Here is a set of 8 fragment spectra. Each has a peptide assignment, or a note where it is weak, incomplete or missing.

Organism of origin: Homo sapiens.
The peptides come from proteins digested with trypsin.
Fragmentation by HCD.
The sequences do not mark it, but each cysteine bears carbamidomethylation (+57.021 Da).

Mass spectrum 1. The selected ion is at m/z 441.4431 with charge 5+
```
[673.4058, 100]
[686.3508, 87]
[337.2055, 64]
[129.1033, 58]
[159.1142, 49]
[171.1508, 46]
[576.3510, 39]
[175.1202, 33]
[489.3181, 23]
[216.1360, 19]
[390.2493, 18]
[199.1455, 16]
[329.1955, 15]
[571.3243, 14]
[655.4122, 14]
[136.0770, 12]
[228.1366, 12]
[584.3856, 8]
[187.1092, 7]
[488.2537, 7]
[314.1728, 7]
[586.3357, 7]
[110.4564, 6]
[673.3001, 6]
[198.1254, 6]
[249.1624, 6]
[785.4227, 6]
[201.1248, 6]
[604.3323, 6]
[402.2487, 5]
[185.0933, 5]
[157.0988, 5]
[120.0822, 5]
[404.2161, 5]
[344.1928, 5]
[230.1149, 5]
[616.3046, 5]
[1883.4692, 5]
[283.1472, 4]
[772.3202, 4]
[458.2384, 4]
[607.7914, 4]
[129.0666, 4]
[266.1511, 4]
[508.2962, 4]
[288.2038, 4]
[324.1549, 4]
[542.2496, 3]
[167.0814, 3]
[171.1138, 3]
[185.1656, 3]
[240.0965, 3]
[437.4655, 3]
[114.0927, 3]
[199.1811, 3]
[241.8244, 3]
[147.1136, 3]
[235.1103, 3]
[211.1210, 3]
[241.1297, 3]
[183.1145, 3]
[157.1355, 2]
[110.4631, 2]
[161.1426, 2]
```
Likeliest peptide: SKQQDSDKLNSLSVPSVSKR
Reliability: 90%
Error: +8.5 ppm; Species: Homo sapiens; Observed mass: 2202.179 Da; Stretches of unproven order: S1-K2, Q4-S11, L12-V14, S18-K19
Peak annotations:
```
[673.4058, 100] [y(6)]
[686.3508, 87] [n/a]
[337.2055, 64] [y(6)^2]
[129.1033, 58] [n/a]
[159.1142, 49] [n/a]
[171.1508, 46] [n/a]
[576.3510, 39] [y(5)]
[175.1202, 33] [y(1)]
[489.3181, 23] [y(4)]
[216.1360, 19] [b(2)]
[390.2493, 18] [y(3)]
[199.1455, 16] [n/a]
[329.1955, 15] [n/a]
[571.3243, 14] [n/a]
[655.4122, 14] [n/a]
[136.0770, 12] [n/a]
[228.1366, 12] [n/a]
[584.3856, 8] [n/a]
[187.1092, 7] [n/a]
[488.2537, 7] [n/a]
[314.1728, 7] [n/a]
[586.3357, 7] [n/a]
[110.4564, 6] [n/a]
[673.3001, 6] [n/a]
[198.1254, 6] [b(2)-H2O]
[249.1624, 6] [n/a]
[785.4227, 6] [n/a]
[201.1248, 6] [n/a]
[604.3323, 6] [n/a]
[402.2487, 5] [n/a]
[185.0933, 5] [n/a]
[157.0988, 5] [n/a]
[120.0822, 5] [n/a]
[404.2161, 5] [n/a]
[344.1928, 5] [b(3)]
[230.1149, 5] [n/a]
[616.3046, 5] [b(11)^2]
[1883.4692, 5] [n/a]
[283.1472, 4] [n/a]
[772.3202, 4] [b(7)-NH3]
[458.2384, 4] [n/a]
[607.7914, 4] [b(11)-NH3^2]
[129.0666, 4] [n/a]
[266.1511, 4] [n/a]
[508.2962, 4] [n/a]
[288.2038, 4] [n/a]
[324.1549, 4] [n/a]
[542.2496, 3] [n/a]
[167.0814, 3] [n/a]
[171.1138, 3] [n/a]
[185.1656, 3] [n/a]
[240.0965, 3] [n/a]
[437.4655, 3] [n/a]
[114.0927, 3] [n/a]
[199.1811, 3] [n/a]
[241.8244, 3] [n/a]
[147.1136, 3] [n/a]
[235.1103, 3] [n/a]
[211.1210, 3] [n/a]
[241.1297, 3] [n/a]
[183.1145, 3] [n/a]
[157.1355, 2] [n/a]
[110.4631, 2] [n/a]
[161.1426, 2] [n/a]
```

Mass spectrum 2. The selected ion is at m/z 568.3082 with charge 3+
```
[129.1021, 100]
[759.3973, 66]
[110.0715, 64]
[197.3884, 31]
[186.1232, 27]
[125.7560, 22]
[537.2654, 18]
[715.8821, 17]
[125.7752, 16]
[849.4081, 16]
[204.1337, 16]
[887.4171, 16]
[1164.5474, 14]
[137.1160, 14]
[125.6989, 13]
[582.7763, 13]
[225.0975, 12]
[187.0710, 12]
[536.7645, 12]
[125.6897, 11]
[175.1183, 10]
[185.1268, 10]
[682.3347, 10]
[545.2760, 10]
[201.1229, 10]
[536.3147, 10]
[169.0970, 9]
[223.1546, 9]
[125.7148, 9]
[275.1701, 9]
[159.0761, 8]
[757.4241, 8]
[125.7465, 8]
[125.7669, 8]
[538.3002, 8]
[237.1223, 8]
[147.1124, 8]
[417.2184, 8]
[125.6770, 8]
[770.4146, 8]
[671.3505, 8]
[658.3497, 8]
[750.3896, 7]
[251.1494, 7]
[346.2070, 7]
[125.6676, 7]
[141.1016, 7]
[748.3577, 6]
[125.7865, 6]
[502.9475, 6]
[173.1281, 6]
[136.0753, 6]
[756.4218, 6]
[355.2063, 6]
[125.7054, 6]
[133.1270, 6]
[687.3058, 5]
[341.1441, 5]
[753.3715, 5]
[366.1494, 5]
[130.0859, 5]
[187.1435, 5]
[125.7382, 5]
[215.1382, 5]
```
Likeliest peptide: GKSTEEARKELQAAGK
Reliability: 90%
Error: +1.1 ppm; Species: Homo sapiens; Observed mass: 1701.903 Da; Stretches of unproven order: G1-K2, T4-E6, A7-Q12
Peak annotations:
```
[129.1021, 100] [y(1)-H2O]
[759.3973, 66] [y(14)^2]
[110.0715, 64] [n/a]
[197.3884, 31] [n/a]
[186.1232, 27] [b(2)]
[125.7560, 22] [n/a]
[537.2654, 18] [n/a]
[715.8821, 17] [y(13)^2]
[125.7752, 16] [n/a]
[849.4081, 16] [n/a]
[204.1337, 16] [y(2)]
[887.4171, 16] [n/a]
[1164.5474, 14] [n/a]
[137.1160, 14] [n/a]
[125.6989, 13] [n/a]
[582.7763, 13] [n/a]
[225.0975, 12] [n/a]
[187.0710, 12] [n/a]
[536.7645, 12] [n/a]
[125.6897, 11] [n/a]
[175.1183, 10] [n/a]
[185.1268, 10] [n/a]
[682.3347, 10] [n/a]
[545.2760, 10] [n/a]
[201.1229, 10] [n/a]
[536.3147, 10] [y(10)^2]
[169.0970, 9] [b(2)-NH3]
[223.1546, 9] [n/a]
[125.7148, 9] [n/a]
[275.1701, 9] [y(3)]
[159.0761, 8] [n/a]
[757.4241, 8] [n/a]
[125.7465, 8] [n/a]
[125.7669, 8] [n/a]
[538.3002, 8] [n/a]
[237.1223, 8] [n/a]
[147.1124, 8] [y(1)]
[417.2184, 8] [n/a]
[125.6770, 8] [n/a]
[770.4146, 8] [n/a]
[671.3505, 8] [n/a]
[658.3497, 8] [n/a]
[750.3896, 7] [b(14)^2]
[251.1494, 7] [n/a]
[346.2070, 7] [y(4)]
[125.6676, 7] [n/a]
[141.1016, 7] [n/a]
[748.3577, 6] [n/a]
[125.7865, 6] [n/a]
[502.9475, 6] [n/a]
[173.1281, 6] [n/a]
[136.0753, 6] [n/a]
[756.4218, 6] [n/a]
[355.2063, 6] [n/a]
[125.7054, 6] [n/a]
[133.1270, 6] [n/a]
[687.3058, 5] [n/a]
[341.1441, 5] [n/a]
[753.3715, 5] [n/a]
[366.1494, 5] [n/a]
[130.0859, 5] [y(1)-NH3]
[187.1435, 5] [n/a]
[125.7382, 5] [n/a]
[215.1382, 5] [n/a]
```

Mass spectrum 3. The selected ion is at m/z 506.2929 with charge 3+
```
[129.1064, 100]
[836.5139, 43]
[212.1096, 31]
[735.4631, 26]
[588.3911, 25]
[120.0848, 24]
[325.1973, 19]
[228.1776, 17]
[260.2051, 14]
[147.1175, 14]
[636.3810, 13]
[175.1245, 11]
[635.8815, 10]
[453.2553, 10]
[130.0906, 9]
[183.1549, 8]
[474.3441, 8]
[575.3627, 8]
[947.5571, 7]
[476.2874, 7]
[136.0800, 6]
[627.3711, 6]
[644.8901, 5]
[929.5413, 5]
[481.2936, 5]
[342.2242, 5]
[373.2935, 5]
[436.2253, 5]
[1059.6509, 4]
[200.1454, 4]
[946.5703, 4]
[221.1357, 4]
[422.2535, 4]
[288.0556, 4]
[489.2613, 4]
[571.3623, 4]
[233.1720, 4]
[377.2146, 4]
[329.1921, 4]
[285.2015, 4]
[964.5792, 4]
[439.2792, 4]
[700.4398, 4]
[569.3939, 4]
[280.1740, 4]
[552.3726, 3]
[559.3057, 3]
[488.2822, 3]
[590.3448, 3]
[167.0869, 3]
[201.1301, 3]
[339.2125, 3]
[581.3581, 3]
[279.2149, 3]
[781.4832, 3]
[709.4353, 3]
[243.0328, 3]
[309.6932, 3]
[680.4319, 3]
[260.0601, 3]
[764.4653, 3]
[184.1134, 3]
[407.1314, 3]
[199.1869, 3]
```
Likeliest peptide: VKPNLQ[Deamidated]TFNTILK
Reliability: 20%
Could also be: VKPN[Deamidated]LQTFNTILK, 20%; VKPNLQTFN[Deamidated]TILK, 10%; VKPNLQTFNTILK picked at isotope +1, 5%
Observed mass: 1515.857 Da
Peak annotations under the best match: no assignments

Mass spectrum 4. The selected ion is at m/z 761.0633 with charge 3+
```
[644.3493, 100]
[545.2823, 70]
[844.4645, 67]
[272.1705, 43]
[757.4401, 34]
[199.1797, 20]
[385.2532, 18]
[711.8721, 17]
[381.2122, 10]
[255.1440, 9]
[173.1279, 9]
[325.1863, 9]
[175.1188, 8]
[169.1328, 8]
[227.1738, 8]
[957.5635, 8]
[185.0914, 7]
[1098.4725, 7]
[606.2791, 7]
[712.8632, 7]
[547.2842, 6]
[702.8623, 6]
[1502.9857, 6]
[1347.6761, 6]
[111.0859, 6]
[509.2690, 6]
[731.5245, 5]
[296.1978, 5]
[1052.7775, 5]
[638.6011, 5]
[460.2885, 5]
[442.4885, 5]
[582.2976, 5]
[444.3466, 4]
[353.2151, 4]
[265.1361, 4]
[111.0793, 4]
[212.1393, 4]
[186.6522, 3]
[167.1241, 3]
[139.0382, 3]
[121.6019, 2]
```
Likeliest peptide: ILPSPVQGSSEDNLSLVCLPR
Reliability: 90%
Error: -4.5 ppm; Species: Homo sapiens; Observed mass: 2280.168 Da; Stretches of unproven order: P3-L14
Peak annotations:
```
[644.3493, 100] [y(5)]
[545.2823, 70] [y(4)]
[844.4645, 67] [y(7)]
[272.1705, 43] [y(2)]
[757.4401, 34] [y(6)]
[199.1797, 20] [a(2)]
[385.2532, 18] [y(3)]
[711.8721, 17] [n/a]
[381.2122, 10] [PSPV internal]
[255.1440, 9] [y(2)-NH3]
[173.1279, 9] [n/a]
[325.1863, 9] [PVQ internal]
[175.1188, 8] [y(1)]
[169.1328, 8] [n/a]
[227.1738, 8] [b(2)]
[957.5635, 8] [n/a]
[185.0914, 7] [PS internal]
[1098.4725, 7] [n/a]
[606.2791, 7] [n/a]
[712.8632, 7] [n/a]
[547.2842, 6] [n/a]
[702.8623, 6] [n/a]
[1502.9857, 6] [n/a]
[1347.6761, 6] [n/a]
[111.0859, 6] [n/a]
[509.2690, 6] [PSPVQ internal]
[731.5245, 5] [n/a]
[296.1978, 5] [n/a]
[1052.7775, 5] [n/a]
[638.6011, 5] [n/a]
[460.2885, 5] [n/a]
[442.4885, 5] [n/a]
[582.2976, 5] [n/a]
[444.3466, 4] [n/a]
[353.2151, 4] [n/a]
[265.1361, 4] [n/a]
[111.0793, 4] [n/a]
[212.1393, 4] [n/a]
[186.6522, 3] [n/a]
[167.1241, 3] [n/a]
[139.0382, 3] [n/a]
[121.6019, 2] [n/a]
```

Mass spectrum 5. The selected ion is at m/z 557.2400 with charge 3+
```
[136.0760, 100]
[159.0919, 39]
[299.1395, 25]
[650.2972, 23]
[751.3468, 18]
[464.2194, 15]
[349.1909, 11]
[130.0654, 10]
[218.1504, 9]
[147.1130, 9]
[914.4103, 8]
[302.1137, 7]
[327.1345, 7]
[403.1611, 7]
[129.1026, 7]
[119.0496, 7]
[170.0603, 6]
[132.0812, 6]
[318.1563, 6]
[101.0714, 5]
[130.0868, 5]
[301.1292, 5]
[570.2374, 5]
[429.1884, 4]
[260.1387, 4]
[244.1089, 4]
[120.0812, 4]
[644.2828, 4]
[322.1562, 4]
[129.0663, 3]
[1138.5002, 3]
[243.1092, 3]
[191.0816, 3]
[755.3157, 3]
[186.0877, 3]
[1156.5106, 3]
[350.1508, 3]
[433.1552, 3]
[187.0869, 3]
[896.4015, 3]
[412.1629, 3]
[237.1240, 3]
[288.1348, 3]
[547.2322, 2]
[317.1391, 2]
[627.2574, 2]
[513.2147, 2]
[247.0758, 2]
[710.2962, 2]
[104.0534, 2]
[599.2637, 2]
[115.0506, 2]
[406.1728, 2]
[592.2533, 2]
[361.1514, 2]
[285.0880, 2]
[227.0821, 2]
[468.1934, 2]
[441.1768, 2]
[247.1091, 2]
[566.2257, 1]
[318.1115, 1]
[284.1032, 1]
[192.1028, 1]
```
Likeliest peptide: YYWGGQYTWDMAK picked at isotope +1
Reliability: 90%
Species: Homo sapiens; Observed mass: 1668.698 Da (M+1 peak); Stretches of unproven order: none
Peak annotations:
```
[136.0760, 100] [immonium Y]
[159.0919, 39] [immonium W]
[299.1395, 25] [a(2)]
[650.2972, 23] [y(5)]
[751.3468, 18] [y(6)]
[464.2194, 15] [y(4)]
[349.1909, 11] [y(3)]
[130.0654, 10] [n/a]
[218.1504, 9] [y(2)]
[147.1130, 9] [y(1)]
[914.4103, 8] [y(7)]
[302.1137, 7] [WD internal]
[327.1345, 7] [b(2)]
[403.1611, 7] [TWD internal]
[129.1026, 7] [y(1)-H2O]
[119.0496, 7] [n/a]
[170.0603, 6] [n/a]
[132.0812, 6] [n/a]
[318.1563, 6] [n/a]
[101.0714, 5] [immonium Q]
[130.0868, 5] [y(1)-NH3]
[301.1292, 5] [WGG internal]
[570.2374, 5] [b(4)]
[429.1884, 4] [WGGQ internal]
[260.1387, 4] [TW-CO internal]
[244.1089, 4] [WG internal]
[120.0812, 4] [n/a]
[644.2828, 4] [n/a]
[322.1562, 4] [YW-CO internal]
[129.0663, 3] [n/a]
[1138.5002, 3] [y(10)-H2O]
[243.1092, 3] [GGQ internal]
[191.0816, 3] [n/a]
[755.3157, 3] [b(6)]
[186.0877, 3] [GQ internal]
[1156.5106, 3] [y(10)]
[350.1508, 3] [YW internal]
[433.1552, 3] [WDM internal]
[187.0869, 3] [n/a]
[896.4015, 3] [y(7)-H2O]
[412.1629, 3] [n/a]
[237.1240, 3] [n/a]
[288.1348, 3] [TW internal]
[547.2322, 2] [n/a]
[317.1391, 2] [y(5)-NH3^2]
[627.2574, 2] [b(5)]
[513.2147, 2] [b(3)]
[247.0758, 2] [DM internal]
[710.2962, 2] [n/a]
[104.0534, 2] [immonium M]
[599.2637, 2] [a(5)]
[115.0506, 2] [GG internal]
[406.1728, 2] [GGQY internal]
[592.2533, 2] [n/a]
[361.1514, 2] [n/a]
[285.0880, 2] [n/a]
[227.0821, 2] [n/a]
[468.1934, 2] [n/a]
[441.1768, 2] [n/a]
[247.1091, 2] [n/a]
[566.2257, 1] [YTWD internal]
[318.1115, 1] [DMA internal]
[284.1032, 1] [n/a]
[192.1028, 1] [n/a]
```

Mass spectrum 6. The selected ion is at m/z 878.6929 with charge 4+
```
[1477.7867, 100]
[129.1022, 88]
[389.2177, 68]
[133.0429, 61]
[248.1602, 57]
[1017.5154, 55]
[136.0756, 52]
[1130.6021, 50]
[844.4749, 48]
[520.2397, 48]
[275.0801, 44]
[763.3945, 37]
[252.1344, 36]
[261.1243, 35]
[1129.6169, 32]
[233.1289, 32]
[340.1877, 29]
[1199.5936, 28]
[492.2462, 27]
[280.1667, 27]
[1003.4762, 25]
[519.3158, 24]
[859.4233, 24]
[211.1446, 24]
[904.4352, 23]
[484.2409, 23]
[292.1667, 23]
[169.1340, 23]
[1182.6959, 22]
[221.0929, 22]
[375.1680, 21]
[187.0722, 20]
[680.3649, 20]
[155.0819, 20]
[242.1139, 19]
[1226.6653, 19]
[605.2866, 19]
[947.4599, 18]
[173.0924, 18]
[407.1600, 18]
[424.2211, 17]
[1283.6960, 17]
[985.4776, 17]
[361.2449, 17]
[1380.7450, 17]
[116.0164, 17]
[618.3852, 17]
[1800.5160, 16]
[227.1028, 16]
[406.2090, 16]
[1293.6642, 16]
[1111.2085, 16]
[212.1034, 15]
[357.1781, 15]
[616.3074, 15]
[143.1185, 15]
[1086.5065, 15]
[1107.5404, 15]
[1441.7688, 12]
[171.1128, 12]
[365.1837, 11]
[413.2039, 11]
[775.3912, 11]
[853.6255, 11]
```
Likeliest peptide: YGIGEPLESGPVTACNPYKPPGPPSTPEVSAITK picked at isotope +1
Reliability: 90%
Species: Homo sapiens; Observed mass: 3510.742 Da (M+1 peak); Stretches of unproven order: Y1-G2, I3-E5, P6-E8, S9-G10, P11-V12, T13-K19, P24-T26, P27-E28, S30-A31, T33-K34
Peak annotations:
```
[1477.7867, 100] [y(15)]
[129.1022, 88] [y(1)-H2O]
[389.2177, 68] [PYK internal]
[133.0429, 61] [immonium C(cam)]
[248.1602, 57] [y(2)]
[1017.5154, 55] [n/a]
[136.0756, 52] [immonium Y]
[1130.6021, 50] [n/a]
[844.4749, 48] [y(8)]
[520.2397, 48] [b(5)]
[275.0801, 44] [n/a]
[763.3945, 37] [n/a]
[252.1344, 36] [PPG internal]
[261.1243, 35] [n/a]
[1129.6169, 32] [y(11)]
[233.1289, 32] [n/a]
[340.1877, 29] [EPL internal]
[1199.5936, 28] [b(12)]
[492.2462, 27] [a(5)]
[280.1667, 27] [n/a]
[1003.4762, 25] [b(10)]
[519.3158, 24] [y(5)]
[859.4233, 24] [b(8)]
[211.1446, 24] [n/a]
[904.4352, 23] [n/a]
[484.2409, 23] [PLESG internal]
[292.1667, 23] [n/a]
[169.1340, 23] [n/a]
[1182.6959, 22] [n/a]
[221.0929, 22] [b(2)]
[375.1680, 21] [NPY internal]
[187.0722, 20] [n/a]
[680.3649, 20] [n/a]
[155.0819, 20] [n/a]
[242.1139, 19] [SGP internal]
[1226.6653, 19] [y(12)]
[605.2866, 19] [n/a]
[947.4599, 18] [n/a]
[173.0924, 18] [n/a]
[407.1600, 18] [n/a]
[424.2211, 17] [n/a]
[1283.6960, 17] [y(13)]
[985.4776, 17] [b(10)-H2O]
[361.2449, 17] [y(3)]
[1380.7450, 17] [y(14)]
[116.0164, 17] [n/a]
[618.3852, 17] [y(6)]
[1800.5160, 16] [n/a]
[227.1028, 16] [n/a]
[406.2090, 16] [n/a]
[1293.6642, 16] [n/a]
[1111.2085, 16] [n/a]
[212.1034, 15] [n/a]
[357.1781, 15] [GIGE internal]
[616.3074, 15] [n/a]
[143.1185, 15] [n/a]
[1086.5065, 15] [n/a]
[1107.5404, 15] [n/a]
[1441.7688, 12] [n/a]
[171.1128, 12] [n/a]
[365.1837, 11] [n/a]
[413.2039, 11] [PEVS internal]
[775.3912, 11] [n/a]
[853.6255, 11] [n/a]
```

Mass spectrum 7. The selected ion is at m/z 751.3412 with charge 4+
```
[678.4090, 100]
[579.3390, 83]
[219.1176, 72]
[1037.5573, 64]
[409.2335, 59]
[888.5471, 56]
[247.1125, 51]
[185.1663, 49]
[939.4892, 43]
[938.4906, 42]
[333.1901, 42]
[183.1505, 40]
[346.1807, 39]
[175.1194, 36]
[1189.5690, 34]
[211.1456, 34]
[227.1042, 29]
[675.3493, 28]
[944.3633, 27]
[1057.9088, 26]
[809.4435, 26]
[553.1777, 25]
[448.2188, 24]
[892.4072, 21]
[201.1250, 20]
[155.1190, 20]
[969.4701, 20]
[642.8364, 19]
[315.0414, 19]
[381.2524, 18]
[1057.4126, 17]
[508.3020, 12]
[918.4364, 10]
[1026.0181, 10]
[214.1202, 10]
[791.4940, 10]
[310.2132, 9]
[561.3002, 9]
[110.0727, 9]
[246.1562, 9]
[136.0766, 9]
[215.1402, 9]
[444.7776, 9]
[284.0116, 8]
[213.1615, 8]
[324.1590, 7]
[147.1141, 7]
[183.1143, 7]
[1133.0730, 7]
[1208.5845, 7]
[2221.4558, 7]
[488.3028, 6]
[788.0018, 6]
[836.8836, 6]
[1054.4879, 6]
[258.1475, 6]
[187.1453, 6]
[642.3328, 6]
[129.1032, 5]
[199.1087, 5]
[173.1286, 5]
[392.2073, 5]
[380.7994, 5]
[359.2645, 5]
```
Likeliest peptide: VNNPDHSTYHDFDDDDPEPLVAVPHR picked at isotope +1
Reliability: 90%
Species: Homo sapiens; Observed mass: 3001.336 Da (M+1 peak); Stretches of unproven order: V1-N2, N3-D16, P17-E18, P24-H25
Peak annotations:
```
[678.4090, 100] [y(6)]
[579.3390, 83] [y(5)]
[219.1176, 72] [n/a]
[1037.5573, 64] [n/a]
[409.2335, 59] [y(3)]
[888.5471, 56] [y(8)]
[247.1125, 51] [n/a]
[185.1663, 49] [n/a]
[939.4892, 43] [n/a]
[938.4906, 42] [n/a]
[333.1901, 42] [n/a]
[183.1505, 40] [n/a]
[346.1807, 39] [n/a]
[175.1194, 36] [y(1)]
[1189.5690, 34] [n/a]
[211.1456, 34] [n/a]
[227.1042, 29] [n/a]
[675.3493, 28] [n/a]
[944.3633, 27] [b(16)^2]
[1057.9088, 26] [b(18)^2+i]
[809.4435, 26] [n/a]
[553.1777, 25] [n/a]
[448.2188, 24] [n/a]
[892.4072, 21] [n/a]
[201.1250, 20] [n/a]
[155.1190, 20] [n/a]
[969.4701, 20] [n/a]
[642.8364, 19] [n/a]
[315.0414, 19] [n/a]
[381.2524, 18] [PLVA internal]
[1057.4126, 17] [b(18)^2]
[508.3020, 12] [y(4)]
[918.4364, 10] [n/a]
[1026.0181, 10] [n/a]
[214.1202, 10] [b(2)]
[791.4940, 10] [y(7)]
[310.2132, 9] [PLV internal]
[561.3002, 9] [n/a]
[110.0727, 9] [immonium H]
[246.1562, 9] [n/a]
[136.0766, 9] [immonium Y]
[215.1402, 9] [n/a]
[444.7776, 9] [y(8)^2]
[284.0116, 8] [n/a]
[213.1615, 8] [n/a]
[324.1590, 7] [PEP internal]
[147.1141, 7] [n/a]
[183.1143, 7] [n/a]
[1133.0730, 7] [n/a]
[1208.5845, 7] [n/a]
[2221.4558, 7] [n/a]
[488.3028, 6] [n/a]
[788.0018, 6] [n/a]
[836.8836, 6] [n/a]
[1054.4879, 6] [n/a]
[258.1475, 6] [n/a]
[187.1453, 6] [n/a]
[642.3328, 6] [n/a]
[129.1032, 5] [n/a]
[199.1087, 5] [n/a]
[173.1286, 5] [n/a]
[392.2073, 5] [y(3)-NH3]
[380.7994, 5] [n/a]
[359.2645, 5] [n/a]
```

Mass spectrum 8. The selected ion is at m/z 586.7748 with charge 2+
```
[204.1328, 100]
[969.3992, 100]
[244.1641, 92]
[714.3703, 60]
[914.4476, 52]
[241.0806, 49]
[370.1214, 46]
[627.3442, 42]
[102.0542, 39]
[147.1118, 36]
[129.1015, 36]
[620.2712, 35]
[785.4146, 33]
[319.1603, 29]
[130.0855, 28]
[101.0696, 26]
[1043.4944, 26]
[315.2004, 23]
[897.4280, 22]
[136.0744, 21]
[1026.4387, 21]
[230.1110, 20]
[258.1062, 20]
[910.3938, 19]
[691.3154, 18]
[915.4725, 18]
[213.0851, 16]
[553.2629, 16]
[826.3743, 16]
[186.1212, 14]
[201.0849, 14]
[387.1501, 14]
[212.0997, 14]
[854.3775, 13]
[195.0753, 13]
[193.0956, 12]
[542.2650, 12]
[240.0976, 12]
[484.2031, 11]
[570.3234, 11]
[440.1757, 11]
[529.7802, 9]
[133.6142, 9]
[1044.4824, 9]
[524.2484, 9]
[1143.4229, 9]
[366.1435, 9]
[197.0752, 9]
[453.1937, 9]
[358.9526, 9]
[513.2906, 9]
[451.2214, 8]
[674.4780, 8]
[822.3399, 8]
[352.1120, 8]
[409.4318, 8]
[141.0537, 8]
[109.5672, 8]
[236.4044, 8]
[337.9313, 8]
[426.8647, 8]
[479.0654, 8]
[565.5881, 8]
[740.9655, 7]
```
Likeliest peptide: QEEASGGPTAPK picked at isotope +1
Reliability: 90%
Species: Homo sapiens; Observed mass: 1171.535 Da (M+1 peak); Stretches of unproven order: P8-T9
Peak annotations:
```
[204.1328, 100] [n/a]
[969.3992, 100] [n/a]
[244.1641, 92] [y(2)]
[714.3703, 60] [y(8)]
[914.4476, 52] [y(10)]
[241.0806, 49] [b(2)-NH3]
[370.1214, 46] [b(3)-NH3]
[627.3442, 42] [y(7)]
[102.0542, 39] [immonium E]
[147.1118, 36] [y(1)]
[129.1015, 36] [y(1)-H2O]
[620.2712, 35] [n/a]
[785.4146, 33] [y(9)]
[319.1603, 29] [n/a]
[130.0855, 28] [y(1)-NH3]
[101.0696, 26] [a(1)]
[1043.4944, 26] [y(11)]
[315.2004, 23] [y(3)]
[897.4280, 22] [y(10)-NH3]
[136.0744, 21] [n/a]
[1026.4387, 21] [n/a]
[230.1110, 20] [a(2)]
[258.1062, 20] [b(2)]
[910.3938, 19] [b(10)-H2O]
[691.3154, 18] [n/a]
[915.4725, 18] [n/a]
[213.0851, 16] [n/a]
[553.2629, 16] [n/a]
[826.3743, 16] [n/a]
[186.1212, 14] [n/a]
[201.0849, 14] [EA internal]
[387.1501, 14] [b(3)]
[212.0997, 14] [GGP internal]
[854.3775, 13] [n/a]
[195.0753, 13] [n/a]
[193.0956, 12] [n/a]
[542.2650, 12] [n/a]
[240.0976, 12] [b(2)-H2O]
[484.2031, 11] [n/a]
[570.3234, 11] [y(6)]
[440.1757, 11] [b(4)-H2O]
[529.7802, 9] [n/a]
[133.6142, 9] [n/a]
[1044.4824, 9] [n/a]
[524.2484, 9] [n/a]
[1143.4229, 9] [n/a]
[366.1435, 9] [n/a]
[197.0752, 9] [n/a]
[453.1937, 9] [n/a]
[358.9526, 9] [n/a]
[513.2906, 9] [y(5)]
[451.2214, 8] [n/a]
[674.4780, 8] [n/a]
[822.3399, 8] [n/a]
[352.1120, 8] [n/a]
[409.4318, 8] [n/a]
[141.0537, 8] [n/a]
[109.5672, 8] [n/a]
[236.4044, 8] [n/a]
[337.9313, 8] [n/a]
[426.8647, 8] [n/a]
[479.0654, 8] [n/a]
[565.5881, 8] [n/a]
[740.9655, 7] [n/a]
```